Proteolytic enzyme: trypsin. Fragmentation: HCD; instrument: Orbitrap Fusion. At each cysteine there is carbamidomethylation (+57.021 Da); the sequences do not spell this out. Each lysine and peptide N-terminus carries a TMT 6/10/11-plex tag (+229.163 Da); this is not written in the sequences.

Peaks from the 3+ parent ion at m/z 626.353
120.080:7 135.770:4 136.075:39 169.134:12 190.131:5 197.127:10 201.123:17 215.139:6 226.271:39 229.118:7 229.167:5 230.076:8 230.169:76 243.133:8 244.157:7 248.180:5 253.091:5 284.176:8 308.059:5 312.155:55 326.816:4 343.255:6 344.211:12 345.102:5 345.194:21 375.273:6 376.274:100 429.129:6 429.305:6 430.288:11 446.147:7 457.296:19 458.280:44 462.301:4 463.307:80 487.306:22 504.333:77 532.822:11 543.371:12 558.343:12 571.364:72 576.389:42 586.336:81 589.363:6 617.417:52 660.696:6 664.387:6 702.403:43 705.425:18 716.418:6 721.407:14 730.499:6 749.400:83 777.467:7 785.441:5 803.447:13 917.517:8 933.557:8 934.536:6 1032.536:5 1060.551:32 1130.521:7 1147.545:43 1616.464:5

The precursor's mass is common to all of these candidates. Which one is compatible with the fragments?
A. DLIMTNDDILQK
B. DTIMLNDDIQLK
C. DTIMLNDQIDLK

A; DLIMTNDDILQK. Match counts for b and y ions: 10 for A, 8 for B and 5 for C.

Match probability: 0.99
Peak annotations: 230.169 is whole tag, 244.157 is y2-NH3^2, 345.102 is int NDD, 345.194 is b1, 376.274 is y1, 430.288 is a2, 446.147 is int TNDD, 458.280 is b2, 487.306 is y2-NH3, 504.333 is y2, 543.371 is a3, 571.364 is b3, 617.417 is y3, 702.403 is b4, 730.499 is y4, 785.441 is b5-H2O, 803.447 is b5, 1130.521 is b8-NH3, 1147.545 is b8